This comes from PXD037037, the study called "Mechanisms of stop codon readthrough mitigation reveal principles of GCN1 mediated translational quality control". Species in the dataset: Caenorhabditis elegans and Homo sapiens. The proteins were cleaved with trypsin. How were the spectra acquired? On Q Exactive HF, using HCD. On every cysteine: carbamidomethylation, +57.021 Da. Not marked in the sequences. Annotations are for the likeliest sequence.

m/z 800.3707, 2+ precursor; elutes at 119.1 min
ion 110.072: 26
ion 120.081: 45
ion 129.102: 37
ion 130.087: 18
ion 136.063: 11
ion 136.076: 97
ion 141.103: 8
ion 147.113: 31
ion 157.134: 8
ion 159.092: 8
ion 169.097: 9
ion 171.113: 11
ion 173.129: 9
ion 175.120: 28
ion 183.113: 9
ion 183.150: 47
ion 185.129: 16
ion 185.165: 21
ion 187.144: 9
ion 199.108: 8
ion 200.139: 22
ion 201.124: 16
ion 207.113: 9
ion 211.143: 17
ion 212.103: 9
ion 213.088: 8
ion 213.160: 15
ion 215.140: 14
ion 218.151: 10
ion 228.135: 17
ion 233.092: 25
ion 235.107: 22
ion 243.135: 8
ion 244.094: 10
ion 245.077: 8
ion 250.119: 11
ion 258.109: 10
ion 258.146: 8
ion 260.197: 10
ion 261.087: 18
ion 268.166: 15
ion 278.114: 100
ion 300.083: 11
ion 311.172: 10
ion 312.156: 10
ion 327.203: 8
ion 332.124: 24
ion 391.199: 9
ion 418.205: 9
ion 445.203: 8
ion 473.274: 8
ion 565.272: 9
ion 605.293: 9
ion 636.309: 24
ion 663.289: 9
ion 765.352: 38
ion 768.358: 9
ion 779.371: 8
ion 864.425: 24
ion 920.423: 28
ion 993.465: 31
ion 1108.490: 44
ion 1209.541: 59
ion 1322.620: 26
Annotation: 175.12: y1+, 418.21: y3+, 565.27: y4+, 636.31: y5+, 765.35: y6+, 864.43: y7+, 993.47: y8+, 1108.49: y9+, 1209.54: y10+, 1322.62: y11+, 278.11: b2+, 391.20: b3+, 261.09: b2-NH3+, 250.12: a2+, 187.14: LT-CO internal, 200.14: NL-CO internal, 215.14: LT internal, 228.14: NL internal, 244.09: NE internal, 245.08: DE internal, 120.08: imm(F), 136.08: imm(Y)
Interpretation: YNLTDEVEAFNER [secure, 99%]
Mods: none
Calculated monoisotopic mass: 1598.7213 Da
Matched intensity: 52%
Backbone bonds with an ion: 10 of 12
Measured neutral mass: 1598.727 Da
Residues the ladder does not order: Y1-N2, N11-E12